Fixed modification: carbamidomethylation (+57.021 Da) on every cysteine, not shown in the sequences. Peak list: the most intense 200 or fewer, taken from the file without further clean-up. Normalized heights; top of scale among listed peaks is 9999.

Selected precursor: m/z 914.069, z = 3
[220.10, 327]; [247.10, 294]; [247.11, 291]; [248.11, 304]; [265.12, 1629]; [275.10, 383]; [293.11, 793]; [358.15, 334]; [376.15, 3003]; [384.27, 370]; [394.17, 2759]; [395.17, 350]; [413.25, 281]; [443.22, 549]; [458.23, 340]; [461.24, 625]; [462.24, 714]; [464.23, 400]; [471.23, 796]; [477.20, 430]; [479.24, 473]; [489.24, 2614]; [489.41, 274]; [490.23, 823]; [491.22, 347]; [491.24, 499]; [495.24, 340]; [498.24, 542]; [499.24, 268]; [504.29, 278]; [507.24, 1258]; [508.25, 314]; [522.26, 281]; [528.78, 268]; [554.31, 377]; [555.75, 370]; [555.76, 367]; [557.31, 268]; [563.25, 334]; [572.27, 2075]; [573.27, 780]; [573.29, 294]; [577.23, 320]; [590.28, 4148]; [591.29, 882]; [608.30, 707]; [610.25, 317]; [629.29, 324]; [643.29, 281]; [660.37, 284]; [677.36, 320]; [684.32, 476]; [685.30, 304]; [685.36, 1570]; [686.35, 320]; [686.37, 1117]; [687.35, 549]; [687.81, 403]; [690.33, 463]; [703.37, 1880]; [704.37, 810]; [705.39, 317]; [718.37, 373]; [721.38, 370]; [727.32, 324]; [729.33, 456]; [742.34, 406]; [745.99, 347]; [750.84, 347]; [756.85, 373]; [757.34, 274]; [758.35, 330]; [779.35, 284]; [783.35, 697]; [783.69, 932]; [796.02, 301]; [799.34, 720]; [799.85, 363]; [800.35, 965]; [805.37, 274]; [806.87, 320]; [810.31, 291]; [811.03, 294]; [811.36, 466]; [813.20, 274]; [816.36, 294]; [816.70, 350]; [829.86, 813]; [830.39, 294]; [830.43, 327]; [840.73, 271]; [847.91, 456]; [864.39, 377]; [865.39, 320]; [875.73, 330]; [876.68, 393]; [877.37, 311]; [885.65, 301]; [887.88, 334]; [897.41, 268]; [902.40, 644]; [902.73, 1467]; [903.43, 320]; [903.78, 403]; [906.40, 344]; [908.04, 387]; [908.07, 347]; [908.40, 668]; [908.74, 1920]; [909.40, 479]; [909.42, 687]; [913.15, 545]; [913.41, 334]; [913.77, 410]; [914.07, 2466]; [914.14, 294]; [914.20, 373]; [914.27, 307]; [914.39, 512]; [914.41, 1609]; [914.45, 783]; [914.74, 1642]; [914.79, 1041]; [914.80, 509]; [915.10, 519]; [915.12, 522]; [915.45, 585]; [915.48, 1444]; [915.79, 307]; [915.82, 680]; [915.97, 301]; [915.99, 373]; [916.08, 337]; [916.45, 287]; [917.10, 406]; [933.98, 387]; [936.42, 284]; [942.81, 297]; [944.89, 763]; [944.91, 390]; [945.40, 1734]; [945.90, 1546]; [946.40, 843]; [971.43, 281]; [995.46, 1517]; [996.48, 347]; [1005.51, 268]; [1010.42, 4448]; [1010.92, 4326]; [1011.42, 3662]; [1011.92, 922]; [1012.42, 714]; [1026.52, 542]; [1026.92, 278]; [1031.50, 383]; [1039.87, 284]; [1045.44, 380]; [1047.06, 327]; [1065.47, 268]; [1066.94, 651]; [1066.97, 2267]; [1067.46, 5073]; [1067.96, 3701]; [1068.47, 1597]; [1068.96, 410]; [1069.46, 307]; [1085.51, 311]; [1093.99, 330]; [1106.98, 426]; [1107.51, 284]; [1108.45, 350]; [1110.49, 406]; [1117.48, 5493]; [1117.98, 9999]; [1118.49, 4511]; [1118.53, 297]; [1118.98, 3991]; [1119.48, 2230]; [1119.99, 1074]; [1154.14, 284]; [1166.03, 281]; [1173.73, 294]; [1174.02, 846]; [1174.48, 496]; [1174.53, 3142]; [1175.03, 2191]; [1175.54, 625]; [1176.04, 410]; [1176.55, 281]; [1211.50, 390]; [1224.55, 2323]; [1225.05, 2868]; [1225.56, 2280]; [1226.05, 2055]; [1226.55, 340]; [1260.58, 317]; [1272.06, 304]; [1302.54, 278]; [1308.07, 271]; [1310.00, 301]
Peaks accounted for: none
Peptide call: no confident match
Precursor neutral mass: 2739.185 Da

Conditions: Material from Adineta vaga was analysed. Sample details: material: whole animal soluble protein extract. Peptides were produced with trypsin as the protease. Analysis was carried out on timsTOF Pro.